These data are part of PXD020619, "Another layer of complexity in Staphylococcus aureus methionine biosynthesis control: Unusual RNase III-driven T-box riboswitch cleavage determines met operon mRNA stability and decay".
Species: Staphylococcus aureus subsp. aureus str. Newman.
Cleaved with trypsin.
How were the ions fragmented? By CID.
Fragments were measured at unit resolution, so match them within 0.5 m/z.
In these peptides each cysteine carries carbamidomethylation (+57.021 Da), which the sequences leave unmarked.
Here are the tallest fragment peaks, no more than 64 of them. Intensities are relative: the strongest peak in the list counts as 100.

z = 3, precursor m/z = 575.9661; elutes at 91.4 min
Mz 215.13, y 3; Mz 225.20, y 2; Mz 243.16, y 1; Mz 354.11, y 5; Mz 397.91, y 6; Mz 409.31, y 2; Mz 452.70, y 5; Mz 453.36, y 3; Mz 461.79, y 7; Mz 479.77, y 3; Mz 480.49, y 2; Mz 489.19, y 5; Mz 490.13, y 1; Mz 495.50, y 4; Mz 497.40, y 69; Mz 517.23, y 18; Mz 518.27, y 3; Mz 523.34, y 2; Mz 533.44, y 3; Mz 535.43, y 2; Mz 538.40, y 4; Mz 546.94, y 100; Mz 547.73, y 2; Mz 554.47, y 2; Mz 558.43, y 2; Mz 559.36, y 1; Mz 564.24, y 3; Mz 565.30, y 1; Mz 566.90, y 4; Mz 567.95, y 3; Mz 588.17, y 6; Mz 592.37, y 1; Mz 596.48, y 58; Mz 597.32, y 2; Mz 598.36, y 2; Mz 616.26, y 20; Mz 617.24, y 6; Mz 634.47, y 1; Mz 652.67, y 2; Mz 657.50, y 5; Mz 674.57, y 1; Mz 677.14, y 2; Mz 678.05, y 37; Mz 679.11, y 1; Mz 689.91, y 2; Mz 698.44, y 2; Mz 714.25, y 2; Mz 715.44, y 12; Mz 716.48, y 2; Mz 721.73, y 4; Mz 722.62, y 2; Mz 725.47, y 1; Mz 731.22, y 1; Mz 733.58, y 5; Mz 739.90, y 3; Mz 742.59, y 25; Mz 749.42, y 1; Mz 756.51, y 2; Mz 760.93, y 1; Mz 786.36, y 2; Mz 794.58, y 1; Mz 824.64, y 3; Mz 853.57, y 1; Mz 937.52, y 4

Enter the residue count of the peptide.
Length: 14 residues.

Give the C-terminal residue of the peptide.
Arginine, R.

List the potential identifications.
ELEYVVAQHPFLDR(+10)
Confidence: 99%

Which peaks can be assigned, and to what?
a2 at 215.13, b3-H2O at 354.11, y7++ at 461.79, y8++ at 497.40, b4-H2O at 517.23, b4-H2O M+1 at 518.27, y9++ at 546.94, y10++ at 596.48, b5-H2O at 616.26, b5-H2O M+1 at 617.24, y11++ at 678.05, b6-H2O at 715.44, b6-H2O M+1 at 716.48, y12++ at 742.59, b7-H2O at 786.36

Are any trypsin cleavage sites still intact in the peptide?
Zero.

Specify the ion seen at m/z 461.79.
The signal at m/z 461.79 is annotated y7++: the last 7 residues (QHPFLDR), charge 2+.

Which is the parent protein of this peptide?
Isoleucine--tRNA ligase (ileS, A6QG93), residues 292 to 305.